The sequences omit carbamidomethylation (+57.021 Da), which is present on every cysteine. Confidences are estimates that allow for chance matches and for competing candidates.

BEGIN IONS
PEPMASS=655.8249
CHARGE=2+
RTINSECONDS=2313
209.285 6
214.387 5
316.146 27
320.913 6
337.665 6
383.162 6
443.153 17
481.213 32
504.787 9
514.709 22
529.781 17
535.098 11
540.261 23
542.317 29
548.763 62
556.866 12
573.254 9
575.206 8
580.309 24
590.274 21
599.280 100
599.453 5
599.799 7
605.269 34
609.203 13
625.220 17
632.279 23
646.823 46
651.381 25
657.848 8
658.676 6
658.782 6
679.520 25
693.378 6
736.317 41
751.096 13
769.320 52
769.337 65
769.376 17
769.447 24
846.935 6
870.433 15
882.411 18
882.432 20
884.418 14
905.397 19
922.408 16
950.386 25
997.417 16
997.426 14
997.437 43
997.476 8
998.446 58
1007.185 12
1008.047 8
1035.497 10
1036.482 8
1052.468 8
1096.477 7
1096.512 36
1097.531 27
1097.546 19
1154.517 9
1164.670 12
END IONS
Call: LTVDLHY[Phospho]LEK 99%
Modified residues: phosphorylation on Y7 | Formula: C57H92N13O20P | Precursor error: +2.5 ppm | Explained intensity: 36% | Bonds covered: 8 of 9 | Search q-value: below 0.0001 | Stretches of unproven order: E9-K10
Matched peaks:
| m/z | ion |
|---|---|
| 632.279 | y4 |
| 769.320 | y5 |
| 882.411 | y6 |
| 997.437 | y7 |
| 1096.512 | y8 |
| 548.763 | y8²⁺ |
| 599.280 | y9²⁺ |
| 542.317 | b5 |
| 922.408 | b7 |
| 1035.497 | b8 |
| 590.274 | y9-H2O²⁺ |
| 646.823 | parent-H2O²⁺ |
| 609.203 | int(DLHY[Phospho]) |

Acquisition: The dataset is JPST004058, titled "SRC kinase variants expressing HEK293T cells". The sample is from Homo sapiens. The sample: strain: HEK293T; material: cell lysate; extract: TiO2 phosphopeptide enrichment. The enzyme used for digestion was trypsin.